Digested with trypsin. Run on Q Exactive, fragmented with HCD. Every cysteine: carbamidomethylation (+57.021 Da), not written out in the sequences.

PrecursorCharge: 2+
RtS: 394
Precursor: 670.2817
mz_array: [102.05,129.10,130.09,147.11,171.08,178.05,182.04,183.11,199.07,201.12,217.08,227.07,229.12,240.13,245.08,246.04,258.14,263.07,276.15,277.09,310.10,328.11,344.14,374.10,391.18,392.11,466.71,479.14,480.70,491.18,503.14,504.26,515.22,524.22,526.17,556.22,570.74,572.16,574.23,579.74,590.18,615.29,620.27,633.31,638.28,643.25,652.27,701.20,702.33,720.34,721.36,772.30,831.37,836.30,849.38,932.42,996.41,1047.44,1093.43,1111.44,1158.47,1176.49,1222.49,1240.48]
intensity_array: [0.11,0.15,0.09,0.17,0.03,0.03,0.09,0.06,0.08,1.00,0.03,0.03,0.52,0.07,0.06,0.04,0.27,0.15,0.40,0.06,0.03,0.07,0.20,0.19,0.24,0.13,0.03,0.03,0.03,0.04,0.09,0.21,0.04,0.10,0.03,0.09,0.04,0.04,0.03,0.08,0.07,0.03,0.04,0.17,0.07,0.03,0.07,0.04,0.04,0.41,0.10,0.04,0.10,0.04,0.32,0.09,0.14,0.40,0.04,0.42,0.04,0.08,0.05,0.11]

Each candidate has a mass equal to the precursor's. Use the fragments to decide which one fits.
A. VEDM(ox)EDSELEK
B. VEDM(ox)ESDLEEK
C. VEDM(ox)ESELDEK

Choice C (VEDM(ox)ESELDEK). Counting the matched b and y ions gives 11 for A, 12 for B and 15 for C.

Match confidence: 0.99
Matched peaks:
| m/z | ion |
|---|---|
| 102.05 | imm E |
| 129.10 | y1-H2O |
| 130.09 | y1-NH3 |
| 147.11 | y1 |
| 199.07 | internal ES-H2O |
| 201.12 | a2 |
| 217.08 | internal ES |
| 227.07 | internal ED-H2O |
| 229.12 | b2 |
| 245.08 | internal ED |
| 258.14 | y2-H2O |
| 263.07 | internal DM(ox) |
| 276.15 | y2 |
| 277.09 | internal M(ox)E |
| 344.14 | b3 |
| 374.10 | internal EDM(ox)-H2O |
| 391.18 | y3 |
| 392.11 | internal EDM(ox) |
| 479.14 | internal DM(ox)ES |
| 491.18 | b4 |
| 504.26 | y4 |
| 524.22 | y9-CH4SO++ |
| 556.22 | y9++ |
| 615.29 | y5-H2O |
| 633.31 | y5 |
| 638.28 | parent-CH4SO++ |
| 643.25 | b6-CH4SO |
| 702.33 | y6-H2O |
| 720.34 | y6 |
| 772.30 | b7-CH4SO |
| 831.37 | y7-H2O |
| 836.30 | b7 |
| 849.38 | y7 |
| 932.42 | y8-CH4SO |
| 996.41 | y8 |
| 1047.44 | y9-CH4SO |
| 1093.43 | y9-H2O |
| 1111.44 | y9 |
| 1176.49 | y10-CH4SO |
| 1240.48 | y10 |